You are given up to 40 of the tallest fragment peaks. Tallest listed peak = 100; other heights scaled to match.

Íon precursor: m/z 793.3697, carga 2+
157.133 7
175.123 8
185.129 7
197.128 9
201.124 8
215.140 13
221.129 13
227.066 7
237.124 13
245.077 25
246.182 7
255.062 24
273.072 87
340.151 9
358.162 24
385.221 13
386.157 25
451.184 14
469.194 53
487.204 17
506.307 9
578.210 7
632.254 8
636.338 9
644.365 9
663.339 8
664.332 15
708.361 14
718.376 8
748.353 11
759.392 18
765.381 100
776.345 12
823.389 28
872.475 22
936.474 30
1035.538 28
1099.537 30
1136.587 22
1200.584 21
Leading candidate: [+42.0106]-DDLTYLDSDM[+15.9949]LVK
ID confidence: very likely
Backbone bonds with an ion: 8 of 12
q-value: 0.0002
Order taken from the database: D1-D2, S8-D9, M10-L11, V12-K13
Fragment assignments:
y2: 246.18
y4: 506.31
y6: 708.36
y7: 823.39
y8: 936.47
y9: 1099.54
y10: 1200.58
b2: 273.07
b3: 386.16
b4: 487.20
y6-CH4SO: 644.37
y7-CH4SO: 759.39
y8-CH4SO: 872.48
y9-CH4SO: 1035.54
y10-CH4SO: 1136.59
b2-H2O: 255.06
b4-H2O: 469.19
b5-H2O: 632.25
a2: 245.08
a3: 358.16
LT-H2O internal: 197.13
LT internal: 215.14

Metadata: Material from Bombyx mori was analysed. Sample conditions: material: whole animal; time: pupa, day 3 post-pupation; stage: pupa. The protease used was trypsin. The spectra come from Orbitrap Exploris 480, and fragmentation was by HCD.